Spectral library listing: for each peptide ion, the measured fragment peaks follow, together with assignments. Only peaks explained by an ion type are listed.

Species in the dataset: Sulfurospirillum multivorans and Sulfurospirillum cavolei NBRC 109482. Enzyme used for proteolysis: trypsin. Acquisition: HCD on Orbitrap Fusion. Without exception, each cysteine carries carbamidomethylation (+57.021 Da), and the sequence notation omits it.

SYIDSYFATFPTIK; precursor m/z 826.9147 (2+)
120.081 8 immonium F
129.102 8 y1-H2O
130.086 4 y1-NH3
136.076 23 immonium Y
147.113 7 y1
181.097 3 PT-H2O internal
187.144 3 TI-CO internal
199.108 4 PT internal
201.123 5 ID-CO internal
203.066 3 DS internal
215.139 2 TI internal
223.108 100 a2
229.118 8 ID internal
249.160 5 YI-CO internal
251.103 62 b2
260.197 6 y2
277.155 4 YI internal
294.181 5 PTI-H2O internal
298.139 5 IDS-H2O internal
312.192 3 PTI internal
316.150 7 IDS internal
346.176 4 b3-H2O
348.119 5 DSY-H2O internal
361.245 3 y3
364.187 7 b3
366.129 3 DSY internal
392.181 4 YID internal
398.171 3 SYF internal
440.287 8 y4-H2O
458.297 75 y4
461.203 4 b4-H2O
479.214 7 b4
513.198 2 DSYF internal
548.236 3 b5-H2O
566.247 2 b5
587.355 3 y5-H2O
605.366 18 y5
706.414 20 y6
777.451 30 y7
924.520 44 y8
1087.583 17 y9
1174.615 19 y10
1271.633 4 y11-H2O
1289.642 33 y11
1402.726 11 y12
Certainty: very strong

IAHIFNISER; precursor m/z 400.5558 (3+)
110.071 5 immonium H
120.081 3 immonium F
157.134 6 a2
158.093 8 y1-NH3
175.119 44 y1
181.109 6 AH-CO internal
185.129 3 b2
189.087 7 SE-CO internal
209.103 32 AH internal
217.082 7 SE internal
223.155 12 HI-CO internal
251.150 13 HI internal
286.151 4 y2-H2O
287.135 4 y2-NH3
304.162 20 y2
304.176 5 b3-H2O
322.188 66 b3
373.183 3 y3-H2O
374.168 6 y3-NH3
391.194 100 y3
407.277 6 a4
435.272 15 b4
469.256 6 AHIF internal
504.278 18 y4
512.262 4 HIFN internal
554.346 3 a5
582.341 10 b5
601.295 5 y5-NH3
618.322 8 y5
668.389 4 a6
696.384 13 b6
748.364 9 y6-NH3
765.391 8 y6
861.448 9 y7-NH3
878.475 7 y7
Certainty: very strong

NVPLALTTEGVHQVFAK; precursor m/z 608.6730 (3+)
129.102 8 y1-H2O
130.086 4 y1-NH3
147.113 9 y1
157.134 5 LA-CO internal
183.149 43 PL-CO internal
185.129 6 LA internal
186.124 100 a2
211.144 30 PL internal
214.119 21 b2
218.150 8 y2
282.181 37 PLA internal
286.176 2 ALT internal
365.206 3 y6²⁺
365.219 11 y3
395.266 9 PLAL internal
443.251 3 y8²⁺
464.287 5 y4
496.314 3 PLALT internal
537.636 17 y15³⁺
558.297 6 y10²⁺
592.346 7 y5
599.816 2 y11-H2O²⁺
665.363 10 y12²⁺
691.877 4 y13-H2O²⁺
700.882 27 y13²⁺
729.406 14 y6
757.424 9 y14²⁺
796.945 2 y15-H2O²⁺
797.446 3 y15-H2O²⁺+i
805.951 20 y15²⁺
828.475 2 y7
885.496 15 y8
1014.539 9 y9
1115.587 13 y10
1216.634 18 y11
1329.719 5 y12
1400.756 5 y13
Certainty: very strong